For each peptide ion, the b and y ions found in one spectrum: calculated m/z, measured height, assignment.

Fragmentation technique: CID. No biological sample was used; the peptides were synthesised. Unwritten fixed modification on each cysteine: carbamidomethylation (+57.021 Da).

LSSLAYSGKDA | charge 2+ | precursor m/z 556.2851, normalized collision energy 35
201.123	12	b2
205.082	14	y2
288.155	7	b3
333.177	6	y3
356.169	3	y7²⁺
390.198	28	y4
401.239	9	b4
412.711	1	y8²⁺
454.248	23	b9²⁺
456.227	17	y9²⁺
472.277	29	b5
477.230	55	y5
499.743	5	y10²⁺
511.761	65	b10²⁺
635.340	16	b6
640.294	100	y6
711.331	70	y7
722.372	10	b7
779.393	3	b8
824.415	13	y8
907.488	39	b9
911.447	51	y9
998.479	11	y10
1022.515	8	b10

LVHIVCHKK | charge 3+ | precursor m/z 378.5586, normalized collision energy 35
213.160	8	b2
336.187	1	y5²⁺
350.219	4	b3
392.729	7	y6²⁺
461.258	100	y7²⁺
463.303	1	b4
494.281	6	b8²⁺
510.792	12	y8²⁺
572.297	2	y4
671.366	2	y5

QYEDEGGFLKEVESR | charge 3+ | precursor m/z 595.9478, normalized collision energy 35
262.151	38	y2
374.203	19	y6²⁺
391.194	35	y3
430.745	12	y7²⁺
490.262	15	y4
504.280	12	y8²⁺
532.790	12	y9²⁺
561.301	100	y10²⁺
584.269	19	b10²⁺
619.305	23	y5
625.822	35	y11²⁺
683.336	88	y12²⁺
747.400	62	y6
762.846	8	b13²⁺

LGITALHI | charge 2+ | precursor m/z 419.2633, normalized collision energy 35
132.102	9	y1
171.113	15	b2
227.145	1	y4²⁺
269.161	8	y2
284.197	22	b3
334.211	40	y6²⁺
353.716	26	b7²⁺
362.721	9	y7²⁺
382.245	22	y3
385.245	14	b4
453.282	29	y4
456.282	11	b5
554.330	100	y5
569.366	4	b6
667.414	37	y6
706.425	9	b7
724.435	32	y7

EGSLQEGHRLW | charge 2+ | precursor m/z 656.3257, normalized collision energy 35
205.097	5	y1
274.103	4	b3
318.181	15	y2
387.187	3	b4
463.236	6	y7²⁺
474.282	43	y3
497.739	46	b9²⁺
515.246	6	b5
519.778	15	y8²⁺
554.281	100	b10²⁺
563.294	20	y9²⁺
591.804	40	y10²⁺
611.341	23	y4
644.289	4	b6
668.363	56	y5
701.310	1	b7
797.405	49	y6
838.369	17	b8
925.464	23	y7
994.470	16	b9
1038.548	2	y8
1107.554	6	b10

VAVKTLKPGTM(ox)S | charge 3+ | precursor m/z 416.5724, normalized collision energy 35
171.113	22	b2
199.642	2	b4²⁺
253.085	2	y2
270.181	2	b3
306.708	2	b6²⁺
354.133	13	y3
370.755	22	b7²⁺
398.276	16	b4
489.768	21	y9²⁺
498.316	8	b10²⁺
499.324	2	b5
508.207	24	y5
539.302	93	y10²⁺
571.834	100	b11²⁺
574.821	54	y11²⁺
612.408	14	b6
636.302	2	y6
740.503	2	b7
850.434	1	y8

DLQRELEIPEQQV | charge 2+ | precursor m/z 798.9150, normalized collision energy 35
600.299	87	y5
713.383	6	y6
740.376	5	b12²⁺
741.402	1	y12²⁺
755.405	2	b6
842.425	1	y7
884.447	7	b7
997.531	100	b8

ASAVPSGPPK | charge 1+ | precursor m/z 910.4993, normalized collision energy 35
341.218	15	y3
398.240	9	y4
485.272	3	y5
570.288	1	b7
582.325	100	y6
667.341	2	b8
681.393	6	y7
752.430	5	y8
764.394	2	b9

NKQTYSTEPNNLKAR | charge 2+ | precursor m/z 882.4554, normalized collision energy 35
371.204	5	b3
374.251	5	y3
472.251	4	b4
487.335	3	y4
521.786	2	y9²⁺
582.270	1	b10²⁺
601.378	4	y5
635.315	8	b5
697.357	2	y12²⁺
715.421	2	y6
722.347	4	b6
761.386	21	y13²⁺
795.400	6	b14²⁺
812.474	100	y7
823.394	5	b7
825.434	12	y14²⁺
941.516	23	y8
952.437	22	b8
1042.564	24	y9
1129.596	55	y10
1163.533	1	b10
1277.576	2	b11
1292.659	29	y11
1390.660	4	b12
1393.707	39	y12
1518.755	4	b13
1521.766	13	y13
1589.792	2	b14

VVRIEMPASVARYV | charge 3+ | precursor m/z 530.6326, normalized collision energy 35
199.144	1	b2
234.668	1	b4²⁺
254.648	3	y4²⁺
281.150	2	y2
299.190	1	b5²⁺
304.182	6	y5²⁺
347.698	13	y6²⁺
355.245	5	b3
364.710	6	b6²⁺
383.216	3	y7²⁺
413.236	27	b7²⁺
431.743	54	y8²⁺
437.251	13	y3
448.755	35	b8²⁺
468.329	4	b4
492.271	36	b9²⁺
497.263	10	y9²⁺
508.288	100	y4
541.805	14	b10²⁺
577.324	7	b11²⁺
597.372	8	b5
607.356	13	y5
618.326	1	y11²⁺
655.374	12	b12²⁺
694.388	26	y6
696.377	3	y12²⁺
728.412	35	b6
736.906	26	b13²⁺
765.425	7	y7
862.478	3	y8
896.502	10	b8
983.534	4	b9

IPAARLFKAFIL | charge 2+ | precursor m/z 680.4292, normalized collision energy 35
211.144	1	b2
245.186	3	y2
392.254	3	y3
449.287	4	b8²⁺
484.806	9	b9²⁺
509.319	6	b5
558.340	91	b10²⁺
575.361	1	y10²⁺
591.386	5	y5
614.882	100	b11²⁺
622.404	6	b6
623.887	38	y11²⁺
738.455	1	y6
769.472	24	b7
897.567	19	b8
968.604	10	b9
1115.672	11	b10
1149.714	2	y10
1246.767	1	y11

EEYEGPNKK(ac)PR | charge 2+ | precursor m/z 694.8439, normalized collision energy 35
259.092	5	b2
272.172	18	y2
391.238	4	y6²⁺
419.748	43	y7²⁺
422.156	2	b3
442.277	26	y3
484.270	8	y8²⁺
551.198	3	b4
565.801	100	y9²⁺
570.372	10	y4
630.323	18	y10²⁺
684.415	3	y5
781.468	28	y6
819.316	1	b7
838.489	79	y7
947.411	3	b8
967.532	15	y8
1117.516	8	b9
1130.595	5	y9
1214.569	1	b10

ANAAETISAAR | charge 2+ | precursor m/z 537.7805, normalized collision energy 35
175.119	6	y1
186.087	23	b2
246.156	14	y2
257.124	36	b3
317.193	31	y3
328.162	26	b4
404.225	100	y4
445.241	86	y9²⁺
457.204	30	b5
502.262	7	y10²⁺
517.309	44	y5
558.252	13	b6
618.357	90	y6
671.336	30	b7
747.400	99	y7
758.368	14	b8
818.437	64	y8
829.405	7	b9
889.474	46	y9
900.442	6	b10

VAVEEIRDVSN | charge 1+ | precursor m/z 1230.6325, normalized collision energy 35
528.266	5	b5
590.289	4	y5
641.350	5	b6
703.373	44	y6
797.452	38	b7
832.416	21	y7
912.479	72	b8
961.458	2	y8
1011.547	30	b9
1060.527	9	y9
1098.579	100	b10
1131.564	1	y10